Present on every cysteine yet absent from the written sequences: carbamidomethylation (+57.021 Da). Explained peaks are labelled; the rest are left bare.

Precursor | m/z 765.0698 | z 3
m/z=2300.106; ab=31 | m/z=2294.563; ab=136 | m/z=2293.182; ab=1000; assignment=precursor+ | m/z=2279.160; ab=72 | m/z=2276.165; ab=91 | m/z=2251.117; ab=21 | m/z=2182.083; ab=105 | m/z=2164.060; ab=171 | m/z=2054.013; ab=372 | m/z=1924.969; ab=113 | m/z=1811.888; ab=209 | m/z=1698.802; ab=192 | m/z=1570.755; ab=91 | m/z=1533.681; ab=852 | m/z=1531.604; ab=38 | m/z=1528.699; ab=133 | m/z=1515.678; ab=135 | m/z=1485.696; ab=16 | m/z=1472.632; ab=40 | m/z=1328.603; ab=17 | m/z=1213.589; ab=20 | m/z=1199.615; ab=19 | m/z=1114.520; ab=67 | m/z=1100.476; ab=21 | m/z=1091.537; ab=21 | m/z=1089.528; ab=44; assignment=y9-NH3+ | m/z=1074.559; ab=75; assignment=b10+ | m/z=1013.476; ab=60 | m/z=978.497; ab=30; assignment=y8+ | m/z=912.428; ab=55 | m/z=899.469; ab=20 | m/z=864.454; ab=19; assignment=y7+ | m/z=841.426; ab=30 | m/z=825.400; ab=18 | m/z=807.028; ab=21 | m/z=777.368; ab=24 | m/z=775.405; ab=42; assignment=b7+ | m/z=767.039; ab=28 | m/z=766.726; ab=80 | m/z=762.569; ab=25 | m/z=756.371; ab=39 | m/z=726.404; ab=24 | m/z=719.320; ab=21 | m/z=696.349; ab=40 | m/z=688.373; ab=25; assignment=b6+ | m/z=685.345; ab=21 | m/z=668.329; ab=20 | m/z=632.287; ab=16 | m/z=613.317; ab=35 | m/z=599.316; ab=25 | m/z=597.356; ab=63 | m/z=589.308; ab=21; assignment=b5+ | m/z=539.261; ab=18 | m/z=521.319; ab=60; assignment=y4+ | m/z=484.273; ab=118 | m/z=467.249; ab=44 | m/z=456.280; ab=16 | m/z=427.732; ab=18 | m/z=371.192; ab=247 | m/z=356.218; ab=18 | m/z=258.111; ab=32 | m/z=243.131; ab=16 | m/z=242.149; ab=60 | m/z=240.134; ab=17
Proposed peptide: GRVFEVSLADLQNDEVAFRK
Probability: 90%
PTMs: none; Monoisotopic mass: 2292.1862 Da; Precursor error: +0.6 ppm; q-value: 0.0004; Neutral mass: 2292.188 Da

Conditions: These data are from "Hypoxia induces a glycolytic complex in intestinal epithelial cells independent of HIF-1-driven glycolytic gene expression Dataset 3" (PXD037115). The analysed material came from Homo sapiens. Conditions of this sample: strain: Caco-2; material: cells. Digestion enzyme: trypsin. The mass spectrometer was Q Exactive. Processing: isotope clusters collapsed and converted to charge 1; other peaks left as measured.